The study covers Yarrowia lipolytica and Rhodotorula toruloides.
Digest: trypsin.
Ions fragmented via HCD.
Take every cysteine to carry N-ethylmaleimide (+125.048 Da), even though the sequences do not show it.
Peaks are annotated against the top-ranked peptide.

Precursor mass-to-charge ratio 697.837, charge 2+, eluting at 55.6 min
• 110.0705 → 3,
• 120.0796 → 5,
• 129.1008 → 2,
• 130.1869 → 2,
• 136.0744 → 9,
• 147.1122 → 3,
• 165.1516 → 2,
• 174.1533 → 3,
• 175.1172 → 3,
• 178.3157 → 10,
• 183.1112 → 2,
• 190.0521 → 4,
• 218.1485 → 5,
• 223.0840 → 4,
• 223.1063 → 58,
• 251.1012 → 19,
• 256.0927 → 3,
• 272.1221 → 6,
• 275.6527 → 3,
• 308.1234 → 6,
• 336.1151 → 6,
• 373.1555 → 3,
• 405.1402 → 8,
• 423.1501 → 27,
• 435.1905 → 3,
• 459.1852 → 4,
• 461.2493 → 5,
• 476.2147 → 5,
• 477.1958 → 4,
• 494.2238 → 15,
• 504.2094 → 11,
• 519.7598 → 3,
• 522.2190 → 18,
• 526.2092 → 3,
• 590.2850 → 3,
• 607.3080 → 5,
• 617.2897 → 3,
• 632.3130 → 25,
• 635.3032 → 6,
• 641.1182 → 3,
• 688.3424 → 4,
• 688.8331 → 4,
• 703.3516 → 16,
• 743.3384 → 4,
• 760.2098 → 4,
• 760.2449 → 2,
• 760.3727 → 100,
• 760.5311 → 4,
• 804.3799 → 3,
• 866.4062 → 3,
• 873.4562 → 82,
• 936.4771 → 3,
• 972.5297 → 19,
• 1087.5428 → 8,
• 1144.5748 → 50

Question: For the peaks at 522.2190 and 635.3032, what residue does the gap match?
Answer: The separation is 113.0842, consistent with leucine or isoleucine (L/I) at residue mass 113.0841.

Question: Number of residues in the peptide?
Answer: Its length is 14 residues.

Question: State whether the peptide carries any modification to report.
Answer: No, nothing to report.

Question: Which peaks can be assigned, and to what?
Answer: 147.1122 = y1 +K, 218.1485 = y2 +A, 461.2493 = y4 +GW, 632.3130 = y6 +GN, 703.3516 = y7 +A, 760.3727 = y8 +G, 873.4562 = y9 +L, 972.5297 = y10 +V, 1087.5428 = y11 +D, 1144.5748 = y12 +G, 251.1012 = b2 +SY, 308.1234 = b3 +G, 423.1501 = b4 +D, 522.2190 = b5 +V, 635.3032 = b6 +L, 129.1008 = y1-H2O, 743.3384 = y8-NH3, 405.1402 = b4-H2O, 504.2094 = b5-H2O, 617.2897 = b6-H2O, 223.1063 = a2, 494.2238 = a5, 607.3080 = a6, 688.8331 = parent-H2O²⁺, 272.1221 = internal GDV, 136.0744 = imm Y

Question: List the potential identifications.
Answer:
1) SYGDVLGAGNGWAK - confident

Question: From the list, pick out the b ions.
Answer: b2, b3, b4, b5 and b6.